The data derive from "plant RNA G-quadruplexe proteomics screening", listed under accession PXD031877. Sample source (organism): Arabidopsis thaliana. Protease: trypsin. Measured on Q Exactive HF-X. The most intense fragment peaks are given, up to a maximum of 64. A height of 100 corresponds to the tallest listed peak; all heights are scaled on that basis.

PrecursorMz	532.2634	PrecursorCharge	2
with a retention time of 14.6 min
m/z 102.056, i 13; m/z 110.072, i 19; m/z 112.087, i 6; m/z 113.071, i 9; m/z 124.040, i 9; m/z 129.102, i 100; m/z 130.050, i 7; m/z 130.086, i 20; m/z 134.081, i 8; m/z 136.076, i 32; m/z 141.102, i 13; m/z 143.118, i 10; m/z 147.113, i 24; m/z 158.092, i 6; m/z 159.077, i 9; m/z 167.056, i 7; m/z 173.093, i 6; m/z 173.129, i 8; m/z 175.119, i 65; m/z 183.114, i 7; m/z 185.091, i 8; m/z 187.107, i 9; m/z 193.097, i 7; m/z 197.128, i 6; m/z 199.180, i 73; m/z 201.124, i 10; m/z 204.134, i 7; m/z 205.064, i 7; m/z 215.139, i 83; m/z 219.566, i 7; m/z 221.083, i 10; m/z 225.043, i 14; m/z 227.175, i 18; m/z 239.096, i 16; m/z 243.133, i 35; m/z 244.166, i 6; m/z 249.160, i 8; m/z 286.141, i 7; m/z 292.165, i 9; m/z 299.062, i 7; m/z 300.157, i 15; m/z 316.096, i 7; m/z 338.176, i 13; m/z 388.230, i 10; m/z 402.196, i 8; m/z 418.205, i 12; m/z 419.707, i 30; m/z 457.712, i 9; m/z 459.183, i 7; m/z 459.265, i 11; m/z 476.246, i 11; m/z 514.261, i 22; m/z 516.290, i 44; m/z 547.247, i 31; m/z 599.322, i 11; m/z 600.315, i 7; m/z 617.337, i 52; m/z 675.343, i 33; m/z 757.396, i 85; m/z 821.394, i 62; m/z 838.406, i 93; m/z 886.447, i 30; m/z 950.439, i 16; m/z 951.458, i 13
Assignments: 175.119 [y1 +R] | 388.230 [y3 +NV] | 459.265 [y4 +A] | 516.290 [y5 +G] | 617.337 [y6 +T] | 821.394 [y8 +GM[Oxidation]] | 950.439 [y9 +E] | 243.133 [b2 +IE] | 300.157 [b3 +G] | 158.092 [y1-NH3] | 599.322 [y6-H2O] | 600.315 [y6-NH3] | 757.396 [y8-CH4SO] | 402.196 [y8-H2O^2+] | 215.139 [a2] | 102.056 [E immonium] | 112.087 [R-NH3 immonium]
Ranking:
- IEGM[Oxidation]TGANVR (0.99)
Modified residues: oxidation on M4
Formula: C42H74N14O16S
Precursor mass error: -0.5 ppm
Matched intensity: 39%
Bond coverage: 8 of 9
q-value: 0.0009
Measured neutral mass: 1062.512 Da